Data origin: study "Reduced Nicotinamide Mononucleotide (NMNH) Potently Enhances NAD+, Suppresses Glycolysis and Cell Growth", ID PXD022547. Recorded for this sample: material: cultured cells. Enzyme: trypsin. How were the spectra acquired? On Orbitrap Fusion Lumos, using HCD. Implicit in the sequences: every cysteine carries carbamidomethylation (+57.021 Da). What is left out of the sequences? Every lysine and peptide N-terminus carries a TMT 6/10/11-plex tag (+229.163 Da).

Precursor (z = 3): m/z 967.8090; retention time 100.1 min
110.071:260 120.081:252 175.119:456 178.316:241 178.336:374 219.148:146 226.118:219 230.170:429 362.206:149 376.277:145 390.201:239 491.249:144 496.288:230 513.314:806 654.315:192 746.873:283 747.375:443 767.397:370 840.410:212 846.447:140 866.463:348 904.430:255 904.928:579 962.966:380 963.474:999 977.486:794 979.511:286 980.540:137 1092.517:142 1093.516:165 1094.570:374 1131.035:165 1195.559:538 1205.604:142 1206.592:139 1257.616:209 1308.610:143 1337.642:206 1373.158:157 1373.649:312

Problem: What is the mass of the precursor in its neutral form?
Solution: With 1.00728 as the proton mass, (m/z − 1.00728) × 3 = 2900.405 Da.

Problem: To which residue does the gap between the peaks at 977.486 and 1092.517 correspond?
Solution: They sit 115.031 apart, and that matches aspartate (D) (residue mass 115.027).

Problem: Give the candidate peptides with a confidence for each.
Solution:
- CTYLVLDEADRMLDMGFEPQIR (confident, 99%)

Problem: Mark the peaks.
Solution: 120.081 imm F, 175.119 y1, 226.118 int. PQ, 230.170 cleaved tag, 362.206 a1, 390.201 b1, 491.249 b2, 496.288 y4-NH3, 513.314 y4, 654.315 b3, 746.873 y12^2, 747.375 y12^2 M+1, 767.397 b4, 840.410 b12-NH3^2, 846.447 y7, 866.463 b5, 904.430 y15^2, 962.966 b14^2, 977.486 y8, 1092.517 y9, 1093.516 y9 M+1, 1094.570 b7, 1205.604 y10

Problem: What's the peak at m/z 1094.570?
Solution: The identity of the m/z 1094.570 peak is b7: the first 7 residues (CTYLVLD), charge 1+.

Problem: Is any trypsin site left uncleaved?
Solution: 1 left uncut: after R11.

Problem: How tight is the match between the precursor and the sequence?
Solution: Calculated m/z: 967.8097; error: -0.8 ppm.

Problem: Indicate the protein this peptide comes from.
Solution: Probable ATP-dependent RNA helicase DDX17 (DDX17, Q92841), residues 319 to 340.